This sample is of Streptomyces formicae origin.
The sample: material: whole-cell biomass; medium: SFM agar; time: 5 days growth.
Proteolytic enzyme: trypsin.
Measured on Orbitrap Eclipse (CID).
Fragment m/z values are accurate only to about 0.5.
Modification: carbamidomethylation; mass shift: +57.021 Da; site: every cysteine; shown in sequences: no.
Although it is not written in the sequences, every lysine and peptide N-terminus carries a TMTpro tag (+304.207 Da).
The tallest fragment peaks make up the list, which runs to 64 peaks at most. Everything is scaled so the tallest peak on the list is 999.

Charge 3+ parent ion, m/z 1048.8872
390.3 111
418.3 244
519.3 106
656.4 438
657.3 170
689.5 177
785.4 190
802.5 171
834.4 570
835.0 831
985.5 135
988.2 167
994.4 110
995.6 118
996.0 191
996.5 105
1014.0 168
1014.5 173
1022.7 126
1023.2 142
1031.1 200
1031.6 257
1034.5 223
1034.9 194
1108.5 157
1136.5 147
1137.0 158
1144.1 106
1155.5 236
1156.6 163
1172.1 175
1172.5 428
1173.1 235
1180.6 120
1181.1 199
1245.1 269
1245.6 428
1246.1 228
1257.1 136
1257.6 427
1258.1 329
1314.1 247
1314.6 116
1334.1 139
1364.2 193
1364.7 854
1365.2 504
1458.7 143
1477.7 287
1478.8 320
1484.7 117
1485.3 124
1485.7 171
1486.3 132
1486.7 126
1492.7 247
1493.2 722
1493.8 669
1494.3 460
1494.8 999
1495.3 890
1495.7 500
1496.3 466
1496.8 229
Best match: ITLGIGAGGNGFDATALRPSGEEPWTPR
Est. probability: 90%
Alternative assignments: none
Mods: only the fixed ones; Chemical formula: C133[13C]7H219N37[15N]2O43; Mass error: +2.3 ppm; Backbone bonds with an ion: 13 of 27; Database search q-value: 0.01; Protein's organism: Streptomyces formicae; Measured neutral mass: 3143.640 Da; Stretches of unproven order: G6-A7, G8-N10, G11-D13, A14-T15, A16-R18, P19-E22, P24-P27
Assigned peaks:
390.3  a1
418.3  b1
519.3  b2
656.4  y5
657.3  y5 M+1
689.5  b4
785.4  y6
802.5  b5
834.4  y15^2
994.4  y18^2
996.0  b18^2
1108.5  y21^2
1155.5  y10
1156.6  y10 M+1
1172.5  y23^2
1180.6  b22^2
1245.6  b23^2
1257.1  y25^2
1314.1  y26^2
1364.2  y27^2
1477.7  b13
1485.7  b27^2
1495.7  y13